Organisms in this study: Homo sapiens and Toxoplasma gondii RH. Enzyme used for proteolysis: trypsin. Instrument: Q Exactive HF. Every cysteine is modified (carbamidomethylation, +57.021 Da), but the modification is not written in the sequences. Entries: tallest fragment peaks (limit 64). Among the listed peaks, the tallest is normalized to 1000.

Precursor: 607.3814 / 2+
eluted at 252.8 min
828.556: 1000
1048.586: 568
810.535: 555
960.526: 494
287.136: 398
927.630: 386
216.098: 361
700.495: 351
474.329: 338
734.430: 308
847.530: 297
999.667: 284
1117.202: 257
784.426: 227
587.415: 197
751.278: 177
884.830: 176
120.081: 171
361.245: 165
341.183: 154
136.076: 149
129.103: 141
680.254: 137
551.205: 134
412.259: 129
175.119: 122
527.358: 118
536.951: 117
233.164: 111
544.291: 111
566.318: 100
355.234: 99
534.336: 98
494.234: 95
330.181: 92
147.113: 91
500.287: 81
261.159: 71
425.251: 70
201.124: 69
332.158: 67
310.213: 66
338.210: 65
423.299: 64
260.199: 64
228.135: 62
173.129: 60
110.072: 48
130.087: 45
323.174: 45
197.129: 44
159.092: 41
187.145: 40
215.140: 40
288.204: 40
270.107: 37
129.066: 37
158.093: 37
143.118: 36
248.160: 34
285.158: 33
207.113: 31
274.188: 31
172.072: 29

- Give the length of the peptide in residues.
  11 residues.

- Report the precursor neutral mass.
  With 1.00728 as the proton mass, (m/z − 1.00728) × 2 = 1212.748 Da.

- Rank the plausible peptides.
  {"TNAVQLLLTLK": "99%"}

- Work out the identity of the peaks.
  y1-H2O (129.103) | y1-NH3 (130.087) | y1 (147.113) | b2 (216.098) | y2 (260.199) | b3-NH3 (270.107) | internal NAV (285.158) | b3 (287.136) | internal QLL (355.234) | y3 (361.245) | internal AVQL (412.259) | y4 (474.329) | y5 (587.415) | y6 (700.495) | y7 (828.556) | y8 (927.630)

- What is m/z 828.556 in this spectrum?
  m/z 828.556 is y7: the last 7 residues (QLLLTLK), charge 1+.

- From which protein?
  Membrane-bound acylglycerophosphatidylinositol O-acyltransferase MBOAT7 (MBOAT7, Q96N66, Homo sapiens), residues 101 to 111.

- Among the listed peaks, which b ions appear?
  b2 and b3.

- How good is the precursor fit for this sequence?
  The deviation from the calculated m/z of 607.3794 is +3.4 ppm.